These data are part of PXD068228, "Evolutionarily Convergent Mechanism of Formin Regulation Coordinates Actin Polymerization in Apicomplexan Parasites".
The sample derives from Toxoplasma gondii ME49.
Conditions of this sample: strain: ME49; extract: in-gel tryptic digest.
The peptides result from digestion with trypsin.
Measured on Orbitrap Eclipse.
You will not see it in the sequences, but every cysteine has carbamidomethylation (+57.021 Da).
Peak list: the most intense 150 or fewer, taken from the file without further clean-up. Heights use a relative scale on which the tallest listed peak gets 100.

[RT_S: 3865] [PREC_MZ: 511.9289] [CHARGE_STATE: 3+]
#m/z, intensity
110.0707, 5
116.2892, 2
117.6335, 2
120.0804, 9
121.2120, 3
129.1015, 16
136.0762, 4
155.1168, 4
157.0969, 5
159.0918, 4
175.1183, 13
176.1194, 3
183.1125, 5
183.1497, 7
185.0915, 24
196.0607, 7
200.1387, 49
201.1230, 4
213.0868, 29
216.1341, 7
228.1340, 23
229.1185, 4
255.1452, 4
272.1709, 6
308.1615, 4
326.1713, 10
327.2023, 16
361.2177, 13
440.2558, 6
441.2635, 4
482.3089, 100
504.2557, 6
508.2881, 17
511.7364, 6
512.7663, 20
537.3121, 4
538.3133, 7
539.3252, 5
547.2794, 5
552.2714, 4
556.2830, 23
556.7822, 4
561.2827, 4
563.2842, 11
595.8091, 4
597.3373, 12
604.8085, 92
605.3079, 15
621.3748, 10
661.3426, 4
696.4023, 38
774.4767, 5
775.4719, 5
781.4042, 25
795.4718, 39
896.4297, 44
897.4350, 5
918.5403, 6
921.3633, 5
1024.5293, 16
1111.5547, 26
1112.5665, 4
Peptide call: DPIPSKDCLFSVR
Confidence in the match: confident
Calculated mass: 1532.7657 Da; Precursor mass error: -0.5 ppm; Explained intensity: 48%; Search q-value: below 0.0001; From protein: Ser/Thr phosphatase family protein (TGME49_297650, S8GJY7); Location: 471-483; Protein's organism: Toxoplasma gondii; Precursor neutral mass: 1532.765 Da; Residues whose order the peaks leave open: D1-P2, S11-V12
Explained peaks:
| m/z | ion |
|---|---|
| 175.1183 | y1+ |
| 361.2177 | y3+ |
| 508.2881 | y4+ |
| 621.3748 | y5+ |
| 781.4042 | y6+ |
| 896.4297 | y7+ |
| 1024.5293 | y8+ |
| 1111.5547 | y9+ |
| 556.2830 | y9++ |
| 604.8085 | y10++ |
| 661.3426 | y11++ |
| 213.0868 | b2+ |
| 326.1713 | b3+ |
| 504.2557 | y8-NH3++ |
| 547.2794 | y9-H2O++ |
| 595.8091 | y10-H2O++ |
| 308.1615 | b3-H2O+ |
| 185.0915 | a2+ |
| 216.1341 | int(SK) |
| 120.0804 | imm F |
| 176.1194 | y1+ M+1 |
| 556.7822 | y9++ M+1 |
| 605.3079 | y10++ M+1 |
| 897.4350 | y7+ M+1 |
| 1112.5665 | y9+ M+1 |